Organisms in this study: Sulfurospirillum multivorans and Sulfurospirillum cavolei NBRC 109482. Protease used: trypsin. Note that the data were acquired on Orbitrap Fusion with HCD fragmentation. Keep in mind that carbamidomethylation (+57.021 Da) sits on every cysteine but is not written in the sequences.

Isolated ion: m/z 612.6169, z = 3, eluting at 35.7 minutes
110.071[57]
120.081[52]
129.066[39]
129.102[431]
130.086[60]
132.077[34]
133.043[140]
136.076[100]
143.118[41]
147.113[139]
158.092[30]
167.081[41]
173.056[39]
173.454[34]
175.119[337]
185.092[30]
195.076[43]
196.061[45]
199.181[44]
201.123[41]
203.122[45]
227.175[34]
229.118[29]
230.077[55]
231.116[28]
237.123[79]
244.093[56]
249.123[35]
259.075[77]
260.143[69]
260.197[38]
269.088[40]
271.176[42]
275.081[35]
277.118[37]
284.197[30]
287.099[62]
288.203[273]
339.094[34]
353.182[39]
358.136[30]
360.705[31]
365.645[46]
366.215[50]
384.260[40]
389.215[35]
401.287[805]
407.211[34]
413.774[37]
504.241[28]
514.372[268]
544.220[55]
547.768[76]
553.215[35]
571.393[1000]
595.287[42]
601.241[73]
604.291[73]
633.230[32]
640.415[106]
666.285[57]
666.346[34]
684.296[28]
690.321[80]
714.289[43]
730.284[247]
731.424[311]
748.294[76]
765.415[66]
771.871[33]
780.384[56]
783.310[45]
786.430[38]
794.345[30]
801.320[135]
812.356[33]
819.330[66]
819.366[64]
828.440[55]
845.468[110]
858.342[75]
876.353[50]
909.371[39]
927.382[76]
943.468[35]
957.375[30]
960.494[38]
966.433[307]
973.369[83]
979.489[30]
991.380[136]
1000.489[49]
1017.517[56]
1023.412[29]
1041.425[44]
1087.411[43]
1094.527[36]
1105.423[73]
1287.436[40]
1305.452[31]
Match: EM(ox)ERGEAGDNCGILLR [0.99]
PTMs: oxidation on M2 | Chemical formula: C72H122N24O28S2 | Monoisotopic mass: 1834.8302 Da | Mass error: -0.7 ppm | Bonds covered: 11 of 15 | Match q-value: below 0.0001 | Order not shown by the fragments: E1-M2, E3-E6
Fragment annotation: 129.066 -> AG internal, 133.043 -> immonium C(cam), 158.092 -> y1-NH3, 173.056 -> GD internal, 175.119 -> y1, 199.181 -> IL-CO internal, 227.175 -> IL internal, 230.077 -> DN internal, 244.093 -> AGD internal, 259.075 -> b2-H2O, 271.176 -> y2-NH3, 275.081 -> NC internal, 284.197 -> GIL internal, 287.099 -> GDN internal, 288.203 -> y2, 358.136 -> AGDN internal, 365.645 -> b6-H2O++, 366.215 -> y6++, 384.260 -> y3-NH3, 401.287 -> y3, 514.372 -> y4, 544.220 -> b4-H2O, 553.215 -> b10++, 571.393 -> y5, 601.241 -> b5-H2O, 633.230 -> b11++, 684.296 -> b6-CH4SO, 730.284 -> b6-H2O, 731.424 -> y6, 748.294 -> b6, 771.871 -> y14-NH3++, 780.384 -> y14++, 801.320 -> b7-H2O, 812.356 -> b8-CH4SO, 819.330 -> b7, 828.440 -> y7-NH3, 845.468 -> y7, 858.342 -> b8-H2O, 876.353 -> b8, 927.382 -> b9-CH4SO, 943.468 -> y8-NH3, 960.494 -> y8, 973.369 -> b9-H2O, 991.380 -> b9, 1000.489 -> y9-NH3, 1017.517 -> y9, 1041.425 -> b10-CH4SO, 1087.411 -> b10-H2O, 1105.423 -> b10, 1305.452 -> b12-NH3